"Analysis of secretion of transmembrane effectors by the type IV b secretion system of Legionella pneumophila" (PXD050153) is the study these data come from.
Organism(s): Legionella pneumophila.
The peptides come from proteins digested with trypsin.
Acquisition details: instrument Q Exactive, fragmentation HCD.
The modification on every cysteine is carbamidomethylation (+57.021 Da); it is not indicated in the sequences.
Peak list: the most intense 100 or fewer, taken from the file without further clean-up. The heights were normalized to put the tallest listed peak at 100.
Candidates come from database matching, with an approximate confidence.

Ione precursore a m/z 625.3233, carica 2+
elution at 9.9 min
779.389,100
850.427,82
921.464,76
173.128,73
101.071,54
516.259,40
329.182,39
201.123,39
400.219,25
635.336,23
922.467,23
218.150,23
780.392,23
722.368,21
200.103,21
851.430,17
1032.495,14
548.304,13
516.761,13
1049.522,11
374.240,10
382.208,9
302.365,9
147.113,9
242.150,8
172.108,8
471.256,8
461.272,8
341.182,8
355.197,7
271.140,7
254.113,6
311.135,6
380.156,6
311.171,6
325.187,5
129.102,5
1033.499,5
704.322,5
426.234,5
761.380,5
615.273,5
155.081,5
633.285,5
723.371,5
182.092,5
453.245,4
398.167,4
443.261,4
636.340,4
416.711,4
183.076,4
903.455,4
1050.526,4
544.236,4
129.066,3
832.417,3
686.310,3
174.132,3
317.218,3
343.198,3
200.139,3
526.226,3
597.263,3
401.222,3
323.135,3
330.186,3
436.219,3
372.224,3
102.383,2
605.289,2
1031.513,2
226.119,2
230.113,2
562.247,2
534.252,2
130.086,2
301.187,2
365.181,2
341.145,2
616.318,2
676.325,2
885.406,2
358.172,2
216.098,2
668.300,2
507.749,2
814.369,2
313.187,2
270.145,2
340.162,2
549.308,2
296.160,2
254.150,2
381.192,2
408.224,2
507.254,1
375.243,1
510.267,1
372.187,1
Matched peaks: y1+ 147.11, y2+ 218.15, y3+ 317.22, y4+ 374.24, y5+ 461.27, y6+ 548.30, y7+ 635.34, y8+ 722.37, y9+ 779.39, y10+ 850.43, y11+ 921.46, y12+ 1049.52, b2+ 201.12, b3+ 329.18, b4+ 400.22, b5+ 471.26, b12+ 1032.50, y1-H2O+ 129.10, y1-NH3+ 130.09, y2-H2O+ 200.14, y5-H2O+ 443.26, y9-H2O+ 761.38, y9-H2O++ 381.19, y10-H2O+ 832.42, y10-H2O++ 416.71, y11-H2O+ 903.46, y12-H2O+ 1031.51, y12-H2O++ 516.26, b3-H2O+ 311.17, b4-H2O+ 382.21, b5-H2O+ 453.25, b6-H2O+ 510.27, a2+ 173.13, a3+ 301.19, a4+ 372.22, prec-H2O++ 616.32, internal-AG 129.07, internal-QA-CO 172.11, internal-QA 200.10, internal-AGS 216.10, internal-LQ 242.15, internal-QAA 271.14, internal-LQA 313.19, immonium Q 101.07, a2+ iso1 174.13, b3+ iso1 330.19, y4+ iso1 375.24, b4+ iso1 401.22, y12-H2O++ iso1 516.76, y6+ iso1 549.31, y7+ iso1 636.34, y8+ iso1 723.37, y9+ iso1 780.39, y10+ iso1 851.43, y11+ iso1 922.47, b12+ iso1 1033.50, y12+ iso1 1050.53
Rank 1: SLQAAGSSSSGVAK - 0.99
Formula: C50H88N16O21
Monoisotopic mass: 1248.6310 Da
Precursor error: +0.8 ppm
Backbone bonds with an ion: 12 of 13
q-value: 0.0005
Protein's organism: Legionella pneumophila
Measured neutral mass: 1248.632 Da